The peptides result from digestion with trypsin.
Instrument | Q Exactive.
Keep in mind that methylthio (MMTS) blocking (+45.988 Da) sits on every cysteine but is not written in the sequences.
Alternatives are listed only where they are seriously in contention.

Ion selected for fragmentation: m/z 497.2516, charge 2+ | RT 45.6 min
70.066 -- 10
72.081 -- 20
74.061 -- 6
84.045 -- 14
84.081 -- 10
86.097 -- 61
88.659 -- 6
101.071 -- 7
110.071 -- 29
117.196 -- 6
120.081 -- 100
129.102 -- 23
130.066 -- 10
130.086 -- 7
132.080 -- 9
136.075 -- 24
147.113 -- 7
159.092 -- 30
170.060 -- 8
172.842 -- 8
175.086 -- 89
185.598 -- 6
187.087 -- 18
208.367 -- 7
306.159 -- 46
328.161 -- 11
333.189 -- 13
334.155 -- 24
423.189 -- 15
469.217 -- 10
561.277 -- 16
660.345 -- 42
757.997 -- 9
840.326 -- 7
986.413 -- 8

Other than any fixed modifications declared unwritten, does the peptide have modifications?
No.

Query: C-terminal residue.
Lysine, written K.

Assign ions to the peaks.
72.081 → imm. V
84.081 → imm. K-NH3
120.081 → imm. F
129.102 → y1-H2O
130.086 → y1-NH3
147.113 → y1
159.092 → imm. W
306.159 → a2
328.161 → internal VGGN
333.189 → y2
334.155 → b2
561.277 → y5
660.345 → y6

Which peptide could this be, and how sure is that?
FWVGGNWK, probability 0.99

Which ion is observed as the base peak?
The peak at m/z 120.081 comes from imm. F, that is, the immonium ion of phenylalanine.

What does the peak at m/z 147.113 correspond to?
The signal at m/z 147.113 corresponds to y1, namely the last residue (K), charge 1+.

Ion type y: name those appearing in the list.
y1, y2, y5 and y6.